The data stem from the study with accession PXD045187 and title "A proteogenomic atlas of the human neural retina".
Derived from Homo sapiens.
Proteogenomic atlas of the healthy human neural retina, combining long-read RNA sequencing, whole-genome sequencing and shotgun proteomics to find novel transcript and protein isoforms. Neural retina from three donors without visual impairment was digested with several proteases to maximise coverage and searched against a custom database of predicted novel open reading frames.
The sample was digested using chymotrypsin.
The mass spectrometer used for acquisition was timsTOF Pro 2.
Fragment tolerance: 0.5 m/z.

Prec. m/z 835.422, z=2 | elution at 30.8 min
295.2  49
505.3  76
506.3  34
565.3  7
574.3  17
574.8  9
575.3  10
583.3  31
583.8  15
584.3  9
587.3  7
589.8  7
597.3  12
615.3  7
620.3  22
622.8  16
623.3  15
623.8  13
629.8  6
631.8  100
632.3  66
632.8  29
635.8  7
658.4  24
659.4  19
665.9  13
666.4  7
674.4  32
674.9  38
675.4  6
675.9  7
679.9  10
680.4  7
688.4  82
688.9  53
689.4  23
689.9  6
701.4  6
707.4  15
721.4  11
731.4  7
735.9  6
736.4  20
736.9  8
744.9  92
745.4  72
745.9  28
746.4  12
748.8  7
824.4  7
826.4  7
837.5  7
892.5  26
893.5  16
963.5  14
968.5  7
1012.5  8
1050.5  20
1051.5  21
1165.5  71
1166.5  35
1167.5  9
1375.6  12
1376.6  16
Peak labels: 295.2 -> y2, 505.3 -> y4, 620.3 -> y5, 707.4 -> y6, 1012.5 -> y9, 658.4 -> b6, 745.4 -> b7, 892.5 -> b8, 963.5 -> b9, 1050.5 -> b10, 1165.5 -> b11, 583.3 -> b11 2+, 631.8 -> b12 2+, 1375.6 -> b13, 688.4 -> b13 2+, 744.9 -> b14 2+, 826.4 -> prec-H2O 2+, 506.3 -> y4 isotope, 893.5 -> b8 isotope, 1166.5 -> b11 isotope
Candidate peptides:
1. VRTATESFASDPILY | 0.99
Modifications: none
Chemical formula: C75H116N18O25
Monoisotopic mass: 1668.8359 Da
Precursor neutral mass: 1668.829 Da
Peptide ends: one end was not made by the enzyme